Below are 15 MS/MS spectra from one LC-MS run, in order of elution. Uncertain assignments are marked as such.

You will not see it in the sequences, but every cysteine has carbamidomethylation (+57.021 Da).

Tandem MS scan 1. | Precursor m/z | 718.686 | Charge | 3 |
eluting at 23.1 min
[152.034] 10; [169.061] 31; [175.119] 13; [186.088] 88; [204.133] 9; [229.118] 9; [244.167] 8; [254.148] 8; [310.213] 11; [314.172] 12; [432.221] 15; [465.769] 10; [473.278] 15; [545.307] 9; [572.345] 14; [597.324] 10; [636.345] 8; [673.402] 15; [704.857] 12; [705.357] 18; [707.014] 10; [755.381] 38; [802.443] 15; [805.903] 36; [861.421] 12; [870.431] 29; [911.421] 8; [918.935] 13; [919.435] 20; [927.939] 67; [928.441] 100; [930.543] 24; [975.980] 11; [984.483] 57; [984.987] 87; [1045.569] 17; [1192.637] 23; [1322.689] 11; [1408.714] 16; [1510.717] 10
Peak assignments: 175.119 y1 +R | 432.221 y3 +QE | 545.307 y4 +L | 673.402 y5 +K | 802.443 y6 +E | 930.543 y7 +K | 465.769 y7++ | 1045.569 y8 +D | 1192.637 y9 +F | 1408.714 y11 +SE | 704.857 y11++ | 755.381 y12++ +T | 805.903 y13++ +T | 870.431 y14++ +E | 927.939 y15++ +D | 984.483 y16++ +L | 186.088 b2 +GQ | 861.421 b15++ | 918.935 y15-H2O++ | 919.435 y15-NH3++ | 975.980 y16-NH3++ | 169.061 b2-NH3 | 229.118 int LD | 705.357 y11++ isotope | 928.441 y15++ isotope | 984.987 y16++ isotope
Match: GQLDETTSEFDKEKLQER picked at isotope +1
Assignment confidence: 99%
Taxon: Anaerostipes caccae
Order taken from the database: G1-Q2, S8-E9, Q16-E17

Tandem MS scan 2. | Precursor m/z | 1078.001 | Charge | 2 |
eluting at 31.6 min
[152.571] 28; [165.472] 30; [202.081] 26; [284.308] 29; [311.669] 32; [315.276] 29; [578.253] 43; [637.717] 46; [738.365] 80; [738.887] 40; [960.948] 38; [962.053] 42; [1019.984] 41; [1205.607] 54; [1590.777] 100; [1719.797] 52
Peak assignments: 578.253 y5 | 1205.607 y10 | 738.365 y13++ +GNV | 1590.777 y14 +N(+0.98) | 1719.797 y15 +E | 960.948 y17++ +NS | 202.081 int NS
Match: AYNSEN(+0.98)GNVNLFRPDMNAK
Assignment confidence: 85%
Taxon: Anaerostipes caccae
Order taken from the database: A1-Y2, N3-S4, G7-V9, N10-P14, D15-K19

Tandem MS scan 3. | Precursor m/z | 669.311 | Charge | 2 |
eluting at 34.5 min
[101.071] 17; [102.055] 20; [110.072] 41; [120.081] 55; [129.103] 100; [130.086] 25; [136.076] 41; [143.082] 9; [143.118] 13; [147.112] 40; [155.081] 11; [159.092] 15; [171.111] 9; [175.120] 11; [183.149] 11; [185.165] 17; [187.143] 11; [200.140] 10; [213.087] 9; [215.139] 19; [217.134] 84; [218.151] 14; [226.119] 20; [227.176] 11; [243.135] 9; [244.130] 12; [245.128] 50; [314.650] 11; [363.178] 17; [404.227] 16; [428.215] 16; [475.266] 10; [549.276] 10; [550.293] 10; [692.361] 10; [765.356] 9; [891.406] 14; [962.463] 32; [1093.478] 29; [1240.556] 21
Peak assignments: 147.112 y1 +K | 218.151 y2 +A | 404.227 y3 +W | 475.266 y4 +A | 891.406 y8 | 962.463 y9 +A | 1093.478 y10 +M | 1240.556 y11 +F | 245.128 b2 +PF | 129.103 y1-H2O | 130.086 y1-NH3 | 200.140 y2-H2O | 217.134 a2 | 143.082 int AA | 226.119 int TAA-H2O | 244.130 int TAA | 102.055 imm E | 120.081 imm F | 159.092 imm W
Match: PFMAEDTAAWAK
Assignment confidence: 99%
Taxon: Anaerostipes caccae
Order taken from the database: E5-A8

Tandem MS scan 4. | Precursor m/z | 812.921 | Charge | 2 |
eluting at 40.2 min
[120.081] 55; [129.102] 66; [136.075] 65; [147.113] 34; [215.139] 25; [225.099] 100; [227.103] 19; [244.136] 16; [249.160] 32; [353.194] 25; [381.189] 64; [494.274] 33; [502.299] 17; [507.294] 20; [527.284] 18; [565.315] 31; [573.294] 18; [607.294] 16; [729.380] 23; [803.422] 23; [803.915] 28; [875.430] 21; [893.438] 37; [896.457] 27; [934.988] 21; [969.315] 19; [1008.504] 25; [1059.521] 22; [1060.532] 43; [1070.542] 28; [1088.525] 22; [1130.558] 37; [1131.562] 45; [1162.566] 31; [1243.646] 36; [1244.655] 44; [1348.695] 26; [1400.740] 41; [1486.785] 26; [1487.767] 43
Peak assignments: 147.113 y1 +K | 507.294 y4 +NFV | 896.457 y7 +FNQ | 1059.521 y8 +Y | 1130.558 y9 +A | 1243.646 y10 +I | 1486.785 y13 +SGV | 225.099 b2 +HS | 381.189 b4 +GV | 494.274 b5 +I | 565.315 b6 +A | 875.430 b8 +YF | 129.102 y1-H2O | 607.294 b11-H2O++ | 353.194 a4 | 803.422 precursor-H2O++ | 803.915 precursor-NH3++ | 120.081 imm F | 136.075 imm Y | 1060.532 y8 isotope | 1131.562 y9 isotope | 1244.655 y10 isotope
Match: HSGVIAYFNQNFVK picked at isotope +1
Assignment confidence: 99%
Taxon: Anaerostipes caccae
Order taken from the database: G3-V4, N9-Q10, N11-V13

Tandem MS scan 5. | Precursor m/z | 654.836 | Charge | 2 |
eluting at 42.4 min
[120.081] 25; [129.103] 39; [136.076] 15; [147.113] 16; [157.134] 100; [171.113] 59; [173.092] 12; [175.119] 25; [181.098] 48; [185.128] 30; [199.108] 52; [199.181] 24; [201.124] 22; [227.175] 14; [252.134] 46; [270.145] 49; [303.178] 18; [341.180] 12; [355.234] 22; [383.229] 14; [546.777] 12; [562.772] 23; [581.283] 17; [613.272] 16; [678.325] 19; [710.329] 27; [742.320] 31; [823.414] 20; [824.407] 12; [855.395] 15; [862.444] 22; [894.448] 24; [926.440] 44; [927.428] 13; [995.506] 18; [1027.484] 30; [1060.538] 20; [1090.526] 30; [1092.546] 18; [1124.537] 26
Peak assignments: 175.119 y1 +R | 303.178 y2 +Q | 613.272 y4 +FM(+31.99) | 742.320 y5 +E | 855.395 y6 +I | 926.440 y7 +A | 1027.484 y8 +T | 1124.537 y9 +P | 562.772 y9++ | 185.128 b2 +AI | 383.229 b4 +PT | 157.134 a2 | 355.234 a4 | 252.134 int PTA-H2O | 270.145 int PTA | 120.081 imm F
Match: AIPTAIEFM(+31.99)QR
Assignment confidence: 80%

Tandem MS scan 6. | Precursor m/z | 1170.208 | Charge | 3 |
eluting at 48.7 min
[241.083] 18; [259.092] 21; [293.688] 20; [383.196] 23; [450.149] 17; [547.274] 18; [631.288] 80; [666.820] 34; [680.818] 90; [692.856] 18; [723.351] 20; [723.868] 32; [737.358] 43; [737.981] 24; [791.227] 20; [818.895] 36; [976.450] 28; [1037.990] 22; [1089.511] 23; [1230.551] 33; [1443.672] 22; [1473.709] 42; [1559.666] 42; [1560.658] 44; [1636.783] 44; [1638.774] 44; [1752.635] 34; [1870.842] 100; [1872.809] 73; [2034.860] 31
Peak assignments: 1230.551 y10 | 1559.666 y13 +AEE | 1870.842 y16 +PDV | 976.450 b8 | 1089.511 b9 +L | 631.288 b11++ +DG | 680.818 b12++ +V | 1473.709 b13 +L | 737.358 b13++ | 1636.783 b14 +Y | 818.895 b14++ | 259.092 y2-H2O | 383.196 int PDVA | 1560.658 y13 isotope
Match: AICHELDHLDGVLYPDVAEEPVRDVEEEEE picked at isotope +2
Assignment confidence: 90%
Taxon: Anaerostipes caccae
Order taken from the database: A1-H8, D10-G11, P15-V17, A18-E20, P21-E30

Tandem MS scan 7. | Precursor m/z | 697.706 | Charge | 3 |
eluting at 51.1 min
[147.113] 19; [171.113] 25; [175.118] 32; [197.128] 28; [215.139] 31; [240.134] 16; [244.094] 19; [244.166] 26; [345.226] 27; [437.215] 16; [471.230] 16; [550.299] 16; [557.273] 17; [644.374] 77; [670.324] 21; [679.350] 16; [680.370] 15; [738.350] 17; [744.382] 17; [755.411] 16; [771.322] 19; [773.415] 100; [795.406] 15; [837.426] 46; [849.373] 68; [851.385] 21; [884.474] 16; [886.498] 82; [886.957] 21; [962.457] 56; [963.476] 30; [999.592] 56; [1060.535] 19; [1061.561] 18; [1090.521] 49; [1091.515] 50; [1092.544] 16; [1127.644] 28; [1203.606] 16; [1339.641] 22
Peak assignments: 175.118 y1 +R | 345.226 y3 +AV | 644.374 y6 +GLE | 773.415 y7 +E | 886.498 y8 +L | 999.592 y9 +I | 1127.644 y10 +Q | 849.373 b8 | 962.457 b9 +I | 1090.521 b10 +Q | 1203.606 b11 +I | 755.411 y7-H2O | 171.113 int GL | 244.094 int DQ | 1091.515 b10 isotope
Match: KGEYGADQIQILEGLEAVR picked at isotope +2
Assignment confidence: 90%
Taxon: Anaerostipes caccae
Order taken from the database: K1-Q8, G14-E16, A17-V18

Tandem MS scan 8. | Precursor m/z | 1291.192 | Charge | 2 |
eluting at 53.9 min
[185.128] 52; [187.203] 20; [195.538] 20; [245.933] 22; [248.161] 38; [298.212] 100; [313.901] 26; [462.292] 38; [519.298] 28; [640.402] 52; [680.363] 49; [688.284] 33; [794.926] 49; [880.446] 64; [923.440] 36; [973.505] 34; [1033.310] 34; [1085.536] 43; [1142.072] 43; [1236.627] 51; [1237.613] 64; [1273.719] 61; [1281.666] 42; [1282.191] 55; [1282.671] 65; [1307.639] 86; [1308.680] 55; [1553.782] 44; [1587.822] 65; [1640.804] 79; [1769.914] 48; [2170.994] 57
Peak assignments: 248.161 y2 +TK | 462.292 y4 +TL | 680.363 y6 +MS | 880.446 y8 +AE | 1236.627 y12 | 1307.639 y13 +A | 1553.782 y15 +FV | 1640.804 y16 +S | 1085.536 y22++ | 1142.072 y23++ +L | 185.128 b2 +AL | 298.212 b3 +I | 640.402 b7 | 1273.719 b13 | 1587.822 b17 | 1281.666 precursor-H2O++
Match: ALILTGAGDKSFVAGADIAEMSTLTK picked at isotope +1
Assignment confidence: 99%
Taxon: Anaerostipes caccae
Order taken from the database: A1-L2, T5-A7, G8-K10, F12-V13, G15-D17, A19-E20, M21-S22, T23-L24, T25-K26

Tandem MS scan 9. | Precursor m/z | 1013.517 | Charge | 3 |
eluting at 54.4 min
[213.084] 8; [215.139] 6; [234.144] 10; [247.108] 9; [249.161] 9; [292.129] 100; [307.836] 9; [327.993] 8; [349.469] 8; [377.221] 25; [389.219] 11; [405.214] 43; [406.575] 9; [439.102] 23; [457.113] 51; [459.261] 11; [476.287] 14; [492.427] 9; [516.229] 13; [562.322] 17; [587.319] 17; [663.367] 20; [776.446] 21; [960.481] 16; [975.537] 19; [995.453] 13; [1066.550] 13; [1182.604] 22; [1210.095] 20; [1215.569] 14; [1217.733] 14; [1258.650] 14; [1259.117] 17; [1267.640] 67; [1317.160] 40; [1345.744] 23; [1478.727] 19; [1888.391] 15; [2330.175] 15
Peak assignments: 234.144 y2 +SK | 562.322 y6 | 663.367 y7 +T | 776.446 y8 +L | 975.537 y10 +AQ | 1345.744 y13 +EKL | 960.481 y18++ | 1066.550 y20++ +LV | 1210.095 y23++ +GTE | 1267.640 y24++ +N(+0.98) | 1317.160 y25++ +V | 292.129 b3 +GAY | 405.214 b4 +L | 1259.117 y24-NH3++ | 1215.569 b12-H2O | 377.221 a4 | 215.139 int LT
Match: GAYLVN(+0.98)GTELVDEDNTEKLAQLTGSALSK picked at isotope +1
Assignment confidence: 90%
Taxon: Anaerostipes caccae
Order taken from the database: G1-Y3, G7-E9, L10-V11, D12-T16, E17-L19, A20-Q21, G24-L27, S28-K29

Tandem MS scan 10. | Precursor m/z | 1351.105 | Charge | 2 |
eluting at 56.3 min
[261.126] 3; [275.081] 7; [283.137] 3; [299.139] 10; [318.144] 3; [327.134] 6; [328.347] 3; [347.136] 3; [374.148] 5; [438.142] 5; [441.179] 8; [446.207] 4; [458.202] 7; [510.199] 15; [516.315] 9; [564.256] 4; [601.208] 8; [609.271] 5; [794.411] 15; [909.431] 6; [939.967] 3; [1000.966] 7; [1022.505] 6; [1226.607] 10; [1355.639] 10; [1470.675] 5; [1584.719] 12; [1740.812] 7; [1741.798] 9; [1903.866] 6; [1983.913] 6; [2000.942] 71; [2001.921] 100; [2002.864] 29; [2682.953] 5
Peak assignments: 516.315 y4 | 794.411 y6 +YD | 909.431 y7 +D | 1022.505 y8 +L | 1226.607 y10 +GF | 1355.639 y11 +E | 1470.675 y12 +D | 1584.719 y13 +N | 1740.812 y15 +GV | 1903.866 y16 +Y | 2000.942 y17 +P | 1000.966 y17++ | 327.134 b2 +YY | 441.179 b3 +N | 601.208 b4 +C | 1983.913 y17-NH3 | 299.139 a2 | 275.081 int NC | 318.144 int PYG | 374.148 int NCV | 438.142 int YNC
Match: YYNCVPYGVNDEGFLDYDEVLR picked at isotope +1
Assignment confidence: 99%
Taxon: Anaerostipes caccae
Order taken from the database: G8-V9, G13-F14, Y17-D18, E19-R22

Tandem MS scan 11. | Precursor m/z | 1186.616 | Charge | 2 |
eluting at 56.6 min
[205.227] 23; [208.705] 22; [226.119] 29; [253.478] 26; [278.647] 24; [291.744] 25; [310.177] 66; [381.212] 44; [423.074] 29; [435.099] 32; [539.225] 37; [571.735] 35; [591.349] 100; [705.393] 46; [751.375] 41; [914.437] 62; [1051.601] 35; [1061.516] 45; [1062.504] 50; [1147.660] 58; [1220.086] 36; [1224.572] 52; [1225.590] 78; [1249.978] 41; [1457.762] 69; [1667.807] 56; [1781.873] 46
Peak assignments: 310.177 y2 +YK | 381.212 y3 +A | 591.349 y5 +PL | 705.393 y6 +N | 1147.660 y10 | 1457.762 y12 +FY | 751.375 b7 | 914.437 b8 +Y | 1061.516 b9 +F | 1224.572 b10 +Y
Match: IVSNEAHYFYPFVVNPLAYK picked at isotope +1
Assignment confidence: 90%
Taxon: Anaerostipes caccae
Order taken from the database: I1-H7, P11-V14, P16-L17, Y19-K20

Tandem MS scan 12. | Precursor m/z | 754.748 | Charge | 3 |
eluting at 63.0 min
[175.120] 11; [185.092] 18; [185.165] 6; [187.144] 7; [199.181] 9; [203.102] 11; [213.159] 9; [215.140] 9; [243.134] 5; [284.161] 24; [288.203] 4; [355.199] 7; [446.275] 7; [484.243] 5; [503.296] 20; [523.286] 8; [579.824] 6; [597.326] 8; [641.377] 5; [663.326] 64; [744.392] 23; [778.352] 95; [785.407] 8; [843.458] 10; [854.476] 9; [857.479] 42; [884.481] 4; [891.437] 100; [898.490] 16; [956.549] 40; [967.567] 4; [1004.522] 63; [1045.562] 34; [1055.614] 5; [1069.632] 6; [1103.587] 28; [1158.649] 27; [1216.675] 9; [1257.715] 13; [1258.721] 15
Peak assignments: 175.120 y1 +R | 288.203 y2 +L | 446.275 y4 +GT | 503.296 y5 +G | 663.326 y6 +C | 778.352 y7 +D | 891.437 y8 +I | 1004.522 y9 +I | 1103.587 y10 +V | 1216.675 y11 +L | 203.102 b2 +TT | 785.407 b7 | 898.490 b8 +I | 1045.562 b9 +F | 523.286 b9++ | 1158.649 b10 +L | 579.824 b10++ | 1257.715 b11 +V | 185.092 b2-H2O | 284.161 b3-H2O | 185.165 int LV-CO | 187.144 int TL-CO | 213.159 int LV | 215.140 int TL | 243.134 int EI | 355.199 int PEK | 484.243 int PEKE | 597.326 int PEKEI | 744.392 int PEKEIF | 1258.721 b11 isotope
Match: TTVPEKEIFLVIIDCGGTLR picked at isotope +1
Assignment confidence: 99%
Taxon: Anaerostipes caccae
Order taken from the database: V3-E7, G17-T18

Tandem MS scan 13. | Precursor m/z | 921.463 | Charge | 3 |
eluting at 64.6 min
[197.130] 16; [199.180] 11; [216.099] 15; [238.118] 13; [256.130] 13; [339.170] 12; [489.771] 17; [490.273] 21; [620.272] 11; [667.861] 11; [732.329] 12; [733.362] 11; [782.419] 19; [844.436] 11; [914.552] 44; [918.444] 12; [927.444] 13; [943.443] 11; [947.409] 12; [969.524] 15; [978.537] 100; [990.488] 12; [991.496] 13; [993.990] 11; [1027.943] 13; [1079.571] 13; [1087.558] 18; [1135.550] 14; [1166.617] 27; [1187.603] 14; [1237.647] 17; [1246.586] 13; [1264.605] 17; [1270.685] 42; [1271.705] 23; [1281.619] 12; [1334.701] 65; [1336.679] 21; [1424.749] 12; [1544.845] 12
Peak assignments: 782.419 y6 | 978.537 y8 +PV | 489.771 y8++ | 1079.571 y9 +T | 1166.617 y10 +S | 1237.647 y11 +A | 1334.701 y12 +P | 667.861 y12++ | 1087.558 y19++ | 216.099 b3 +GAS | 1264.605 b13 | 947.409 b10-H2O | 1246.586 b13-H2O | 197.130 int PV | 238.118 int PAS-H2O | 256.130 int PAS | 620.272 int PVFM(+15.99)E | 733.362 int PVFM(+15.99)EL | 490.273 y8++ isotope
Match: GASIGSDEFTLSVYPASTPVFM(+15.99)ELVK picked at isotope +1
Assignment confidence: 90%
Taxon: Anaerostipes caccae
Order taken from the database: G1-S3, I4-D7, E8-V13, P19-V20, F21-K26

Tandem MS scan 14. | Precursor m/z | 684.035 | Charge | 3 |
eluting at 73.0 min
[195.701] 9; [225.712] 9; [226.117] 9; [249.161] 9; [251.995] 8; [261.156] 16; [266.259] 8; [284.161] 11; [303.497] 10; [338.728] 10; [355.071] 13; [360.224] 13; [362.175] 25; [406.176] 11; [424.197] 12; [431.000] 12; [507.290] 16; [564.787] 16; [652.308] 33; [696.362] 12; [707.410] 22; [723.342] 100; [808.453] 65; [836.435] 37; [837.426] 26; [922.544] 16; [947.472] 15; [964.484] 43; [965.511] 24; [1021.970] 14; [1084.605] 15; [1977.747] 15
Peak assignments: 261.156 y2 +NK | 360.224 y3 +V | 507.290 y4 +F | 707.410 y6 +SL | 808.453 y7 +T | 1084.605 y9 +YL | 424.197 b4 | 652.308 b6 +LD | 723.342 b7 +A | 362.175 b7++ | 836.435 b8 +L | 964.484 b9 +Q
Match: HGQTLDALQYLTSLFVNK picked at isotope +2
Assignment confidence: 99%
Taxon: Anaerostipes caccae
Order taken from the database: H1-T4, L5-D6, Y10-L11, S13-L14, N17-K18

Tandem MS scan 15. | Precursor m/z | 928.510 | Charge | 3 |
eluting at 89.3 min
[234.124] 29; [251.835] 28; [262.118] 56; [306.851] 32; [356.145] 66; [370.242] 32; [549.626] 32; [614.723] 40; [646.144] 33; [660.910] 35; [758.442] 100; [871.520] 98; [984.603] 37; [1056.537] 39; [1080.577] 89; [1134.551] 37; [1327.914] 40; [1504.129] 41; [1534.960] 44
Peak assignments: 758.442 y7 | 871.520 y8 +L | 984.603 y9 +L | 262.118 b2 +NF | 1080.577 b9 | 370.242 y3-H2O | 234.124 a2 | 356.145 int PEE
Match: NFLTLKDFTPEEISYLLDLAAQLK picked at isotope +1
Assignment confidence: 60%

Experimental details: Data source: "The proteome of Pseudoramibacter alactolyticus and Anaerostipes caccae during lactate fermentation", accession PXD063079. Species in the dataset: Anaerostipes caccae and Pseudoramibacter alactolyticus. Sample details: material: cells; time: mid-exponential phase. Peptides were generated by digestion with trypsin. The spectra come from Q Exactive, and fragmentation was by HCD.